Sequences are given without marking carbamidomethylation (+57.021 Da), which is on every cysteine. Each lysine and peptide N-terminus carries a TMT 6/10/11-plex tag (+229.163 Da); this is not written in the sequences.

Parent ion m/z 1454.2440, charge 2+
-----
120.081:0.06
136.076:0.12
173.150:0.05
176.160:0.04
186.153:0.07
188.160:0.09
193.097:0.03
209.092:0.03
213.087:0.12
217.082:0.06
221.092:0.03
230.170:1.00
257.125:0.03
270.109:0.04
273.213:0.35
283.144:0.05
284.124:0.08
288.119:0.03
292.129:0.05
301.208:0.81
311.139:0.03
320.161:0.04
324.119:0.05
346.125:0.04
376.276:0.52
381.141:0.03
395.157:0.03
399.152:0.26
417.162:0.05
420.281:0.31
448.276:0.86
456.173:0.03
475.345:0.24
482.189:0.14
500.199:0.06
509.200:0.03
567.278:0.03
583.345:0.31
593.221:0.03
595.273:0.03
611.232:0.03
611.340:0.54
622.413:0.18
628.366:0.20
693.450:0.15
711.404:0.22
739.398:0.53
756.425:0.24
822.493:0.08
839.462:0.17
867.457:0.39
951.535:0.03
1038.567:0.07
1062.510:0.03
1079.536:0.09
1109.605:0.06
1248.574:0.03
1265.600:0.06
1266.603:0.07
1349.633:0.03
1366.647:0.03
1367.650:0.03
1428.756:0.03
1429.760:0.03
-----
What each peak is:
376.276 y1
475.345 y2
622.413 y3
693.450 y4
822.493 y5
951.535 y6
1038.567 y7
1109.605 y8
1428.756 y11
301.208 b1
448.276 b2
611.340 b3
739.398 b4
867.457 b5
1079.536 b7
1265.600 b9
1366.647 b10
1062.510 b7-NH3
1248.574 b9-NH3
1349.633 b10-NH3
273.213 a1
420.281 a2
583.345 a3
711.404 a4
839.462 a5
193.097 internal GY-CO
213.087 internal PD
217.082 internal DT
221.092 internal GY
257.125 internal QQ
270.109 internal ADT-H2O
283.144 internal FY-CO
284.124 internal PDA
288.119 internal ADT
292.129 internal YQ
311.139 internal FY
320.161 internal GYV
346.125 internal SEE
399.152 internal PDAD
417.162 internal ASEE
500.199 internal PDADT
120.081 imm F
136.076 imm Y
230.170 intact tag
1266.603 b9 13C
1367.650 b10 13C
1429.760 y11 13C
Call: AFYQQPDADTIGYVASEEAFVK (very high, 99%)
Calculated monoisotopic mass: 2906.4744 Da; Precursor mass error: -0.3 ppm; Matched intensity: 88%; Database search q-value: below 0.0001; Protein match: Clathrin light chain B (Cltb, Q6IRU5); Protein's organism: Mus musculus; Observed mass: 2906.473 Da

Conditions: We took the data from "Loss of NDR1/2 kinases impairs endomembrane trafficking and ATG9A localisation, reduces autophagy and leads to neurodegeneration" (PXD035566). The sample is from Mus musculus. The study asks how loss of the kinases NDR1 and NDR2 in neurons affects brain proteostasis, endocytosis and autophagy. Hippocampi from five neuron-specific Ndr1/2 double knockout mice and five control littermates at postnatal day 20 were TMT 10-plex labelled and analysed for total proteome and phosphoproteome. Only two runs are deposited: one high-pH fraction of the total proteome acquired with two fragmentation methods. The sample: strain: C57BL/6J background; material: hippocampus; time: postnatal day 20; extract: total proteome (phospho-enrichment flow-through), high-pH reversed-phase fraction; tmt mix: 5 control and 5 Ndr1/2 double knockout hippocampi; fraction: high-pH fraction 4. The proteins underwent trypsin digestion. Recorded with HCD fragmentation (instrument: Orbitrap Eclipse).